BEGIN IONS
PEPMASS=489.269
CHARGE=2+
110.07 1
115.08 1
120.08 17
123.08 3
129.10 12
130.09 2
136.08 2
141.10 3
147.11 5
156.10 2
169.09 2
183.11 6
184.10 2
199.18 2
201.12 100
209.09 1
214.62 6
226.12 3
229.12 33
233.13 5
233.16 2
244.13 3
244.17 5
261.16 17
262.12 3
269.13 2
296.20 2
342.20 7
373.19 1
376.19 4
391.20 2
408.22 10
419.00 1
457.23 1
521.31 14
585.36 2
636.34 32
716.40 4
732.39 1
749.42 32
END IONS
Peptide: DLIDLFNK
Certainty: very strong, 99%
Alternatives: none in contention
Modifications: none | Molecular formula: C45H72N10O14 | Intensity explained: 83% | Order not fixed by the main ion series: D1-L2
Labelled peaks: a2 = 201.12, b2 = 229.12, y6 = 749.42, y5 = 636.34, y2 = 261.16, immonium F = 120.08, y4 = 521.31, y1-H2O = 129.10, y3 = 408.22, b3 = 342.20, y1 = 147.11, int DLF = 376.19, int FN = 262.12, y2-NH3 = 244.13, y1-NH3 = 130.09, y3-NH3 = 391.20, b4 = 457.23, y6-NH3 = 732.39

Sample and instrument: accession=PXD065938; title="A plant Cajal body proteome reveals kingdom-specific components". The specimen is from Nicotiana benthamiana. Conditions of this sample: material: leaf; extract: streptavidin-enriched biotinylated proteins; treatment: biotin labelling; method: Q Exactive HF, top7; pooled peak list. Enzyme: trypsin. Fragment peaks have been charge-reduced to 1+ wherever their charge could be determined.